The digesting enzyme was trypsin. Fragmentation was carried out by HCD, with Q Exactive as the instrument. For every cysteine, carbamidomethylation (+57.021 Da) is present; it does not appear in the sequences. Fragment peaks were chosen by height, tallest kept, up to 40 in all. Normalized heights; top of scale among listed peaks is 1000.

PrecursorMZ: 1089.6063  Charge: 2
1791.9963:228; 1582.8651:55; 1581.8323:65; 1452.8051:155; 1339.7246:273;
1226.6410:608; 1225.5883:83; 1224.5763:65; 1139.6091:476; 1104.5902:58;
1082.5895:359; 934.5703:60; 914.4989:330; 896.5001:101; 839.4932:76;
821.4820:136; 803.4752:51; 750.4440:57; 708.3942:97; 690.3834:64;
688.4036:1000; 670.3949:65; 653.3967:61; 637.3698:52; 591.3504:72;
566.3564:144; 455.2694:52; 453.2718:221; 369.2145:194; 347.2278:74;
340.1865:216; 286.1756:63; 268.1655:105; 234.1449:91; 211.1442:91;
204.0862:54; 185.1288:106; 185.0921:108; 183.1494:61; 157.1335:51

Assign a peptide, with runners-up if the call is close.
* IATTPLELLSGPAPEPPFLSK [0.99]

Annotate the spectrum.
234.1449: y2; 347.2278: y3; 591.3504: y5; 688.4036: y6; 914.4989: y8; 1082.5895: y10; 1139.6091: y11; 1226.6410: y12; 1339.7246: y13; 1452.8051: y14; 1791.9963: y17; 896.5001: y17 2+; 185.1288: b2; 286.1756: b3; 839.4932: b8; 670.3949: y6-H2O; 268.1655: b3-H2O; 369.2145: b4-H2O; 708.3942: b7-H2O; 821.4820: b8-H2O; 934.5703: b9-H2O; 157.1335: a2; 183.1494: internal PL-CO; 211.1442: internal PL; 340.1865: internal PLE; 453.2718: internal PLEL; 566.3564: internal PLELL

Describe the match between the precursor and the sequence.
-0.1 ppm, based on a calculated m/z of 1089.6065.